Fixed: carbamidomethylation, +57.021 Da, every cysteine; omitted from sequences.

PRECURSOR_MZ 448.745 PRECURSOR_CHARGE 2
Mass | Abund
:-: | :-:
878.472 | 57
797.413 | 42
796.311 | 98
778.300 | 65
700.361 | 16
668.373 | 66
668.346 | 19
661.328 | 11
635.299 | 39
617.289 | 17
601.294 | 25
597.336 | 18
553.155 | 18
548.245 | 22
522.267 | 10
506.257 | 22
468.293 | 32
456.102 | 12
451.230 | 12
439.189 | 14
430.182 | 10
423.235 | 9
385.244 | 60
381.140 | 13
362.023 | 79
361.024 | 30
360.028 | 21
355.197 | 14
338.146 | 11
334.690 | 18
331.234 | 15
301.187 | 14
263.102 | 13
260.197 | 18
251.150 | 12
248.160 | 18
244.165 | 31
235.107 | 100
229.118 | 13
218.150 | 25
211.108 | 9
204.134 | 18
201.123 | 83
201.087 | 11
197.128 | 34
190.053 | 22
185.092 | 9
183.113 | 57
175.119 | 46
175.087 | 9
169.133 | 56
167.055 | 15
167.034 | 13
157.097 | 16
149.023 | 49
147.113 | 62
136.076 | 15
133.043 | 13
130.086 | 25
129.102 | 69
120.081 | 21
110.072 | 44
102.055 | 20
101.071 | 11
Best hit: EVAEHLAK
ID confidence: very high, 99%
Other contenders: -
Calculated mass: 895.4763 Da; Share of listed intensity explained: 30%; Bond coverage: 6 of 7; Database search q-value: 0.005; From protein: Transcription regulator protein BACH1 (BACH1, O14867); Location: 392-399
Explained peaks:
102.055: a1
110.072: H immonium
129.102: y1-18
130.086: y1-17
147.113: y1
201.123: a2
211.108: b2-18
218.150: y2
229.118: b2
331.234: y3
334.690: y6^2
338.146: internal-AEH
451.230: internal-AEHL
468.293: y4
548.245: b5-18
597.336: y5
661.328: b6-18
668.373: y6

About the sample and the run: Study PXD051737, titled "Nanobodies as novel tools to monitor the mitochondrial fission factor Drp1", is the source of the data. The sample originates from Homo sapiens. Experimental condition: strain: U2OS; material: cell lysate pull-down (bound fraction); extract: nanotrap immunoprecipitation. Proteolysis: trypsin. Mass spectrometer: Q Exactive HF. Fragments with a clear isotope pattern were recalculated as singly charged ions.